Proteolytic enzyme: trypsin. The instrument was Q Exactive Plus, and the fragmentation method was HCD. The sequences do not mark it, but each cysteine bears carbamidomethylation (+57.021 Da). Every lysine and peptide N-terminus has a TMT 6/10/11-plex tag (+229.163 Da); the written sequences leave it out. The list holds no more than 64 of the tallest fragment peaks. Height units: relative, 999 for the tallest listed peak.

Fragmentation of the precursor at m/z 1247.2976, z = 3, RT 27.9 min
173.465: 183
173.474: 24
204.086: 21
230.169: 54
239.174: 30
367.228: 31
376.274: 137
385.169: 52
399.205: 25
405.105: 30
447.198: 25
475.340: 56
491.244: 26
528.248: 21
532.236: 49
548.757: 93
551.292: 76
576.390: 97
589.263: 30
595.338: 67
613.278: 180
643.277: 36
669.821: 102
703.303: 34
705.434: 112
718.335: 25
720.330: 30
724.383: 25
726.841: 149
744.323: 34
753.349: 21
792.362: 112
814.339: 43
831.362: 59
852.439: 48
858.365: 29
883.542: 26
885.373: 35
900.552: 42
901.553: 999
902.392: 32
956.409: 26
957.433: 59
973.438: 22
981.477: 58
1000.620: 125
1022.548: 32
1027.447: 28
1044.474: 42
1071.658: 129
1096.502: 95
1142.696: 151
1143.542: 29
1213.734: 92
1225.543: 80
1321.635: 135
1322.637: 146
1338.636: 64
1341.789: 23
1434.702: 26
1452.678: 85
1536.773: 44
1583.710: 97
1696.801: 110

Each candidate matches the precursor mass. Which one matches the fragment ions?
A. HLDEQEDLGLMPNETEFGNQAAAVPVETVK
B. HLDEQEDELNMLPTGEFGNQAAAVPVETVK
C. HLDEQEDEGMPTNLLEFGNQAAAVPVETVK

Answer: B (HLDEQEDELNMLPTGEFGNQAAAVPVETVK). Number of matched b and y ions: 18 for A, 28 for B and 20 for C.

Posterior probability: 99%
Fragment matches:
230.169,whole tag
367.228,b1
376.274,y1
385.169,int. PTGE
447.198,int. FGNQ
475.340,y2
491.244,b6^2
532.236,int. PTGEF
548.757,b7^2
576.390,y3
589.263,int. PTGEFG
595.338,b3
613.278,b8^2
669.821,b9^2
705.434,y4
718.335,b10-17^2
724.383,b4
726.841,b10^2
792.362,b11^2
852.439,b5
883.542,y6-18
901.553,y6
981.477,b6
1000.620,y7
1022.548,y18^2
1071.658,y8
1096.502,b7
1142.696,y9
1213.734,y10
1225.543,b8
1338.636,b9
1341.789,y11
1452.678,b10
1583.710,b11
1696.801,b12